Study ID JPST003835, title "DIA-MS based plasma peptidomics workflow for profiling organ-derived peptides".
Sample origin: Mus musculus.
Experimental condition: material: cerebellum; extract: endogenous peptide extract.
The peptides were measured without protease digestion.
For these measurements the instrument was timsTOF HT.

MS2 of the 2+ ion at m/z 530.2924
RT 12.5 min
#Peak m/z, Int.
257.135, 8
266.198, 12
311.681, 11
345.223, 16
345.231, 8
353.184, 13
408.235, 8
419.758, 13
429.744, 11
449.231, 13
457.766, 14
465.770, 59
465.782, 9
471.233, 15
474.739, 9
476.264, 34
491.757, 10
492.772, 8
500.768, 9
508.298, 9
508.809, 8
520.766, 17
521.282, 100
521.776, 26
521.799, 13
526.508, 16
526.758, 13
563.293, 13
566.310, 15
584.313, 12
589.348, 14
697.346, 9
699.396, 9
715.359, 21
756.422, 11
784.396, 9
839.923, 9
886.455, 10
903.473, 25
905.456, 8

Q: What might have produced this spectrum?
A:
1) EGQRIMGLR (very high, 99%)

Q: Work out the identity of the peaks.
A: y3 345.223; y4 476.264; y5 589.348; y8(2+) 465.770; b4 471.233; b5 584.313; b6 715.359; b5-18 566.310; b6-18 697.346; prec-18(2+) 521.282; prec-17(2+) 521.776

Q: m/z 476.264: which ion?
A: For m/z 476.264, the assignment is y4: the last 4 residues (MGLR), charge 1+.